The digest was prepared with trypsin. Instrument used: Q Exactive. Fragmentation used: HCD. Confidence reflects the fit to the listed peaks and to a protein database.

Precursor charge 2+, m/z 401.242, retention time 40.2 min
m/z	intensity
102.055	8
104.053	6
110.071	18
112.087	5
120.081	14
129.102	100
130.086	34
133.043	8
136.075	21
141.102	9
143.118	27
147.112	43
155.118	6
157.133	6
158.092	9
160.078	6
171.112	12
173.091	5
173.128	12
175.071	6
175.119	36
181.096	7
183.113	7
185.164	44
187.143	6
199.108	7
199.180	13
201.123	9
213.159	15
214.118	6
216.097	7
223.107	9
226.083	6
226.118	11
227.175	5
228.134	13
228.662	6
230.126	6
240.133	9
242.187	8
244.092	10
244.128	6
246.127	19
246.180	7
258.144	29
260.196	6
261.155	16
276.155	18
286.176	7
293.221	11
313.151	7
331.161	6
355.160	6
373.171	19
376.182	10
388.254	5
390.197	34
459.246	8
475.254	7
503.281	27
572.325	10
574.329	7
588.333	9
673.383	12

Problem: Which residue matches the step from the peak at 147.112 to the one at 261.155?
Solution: The peaks are 114.043 apart, matching asparagine (N) with residue mass 114.043.

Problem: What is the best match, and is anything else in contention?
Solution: KLGIENK (0.99)

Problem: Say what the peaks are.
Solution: 129.102 = y1-H2O+ | 147.112 = y1+ | 390.197 = y3+ | 130.086 = y1-NH3+ | 503.281 = y4+ | 373.171 = y3-NH3+ | 261.155 = y2+ | 673.383 = y6+ | 102.055 = E immonium | 242.187 = b2+ | 244.128 = y2-NH3+

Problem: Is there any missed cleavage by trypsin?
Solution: Yes, 1: after K1.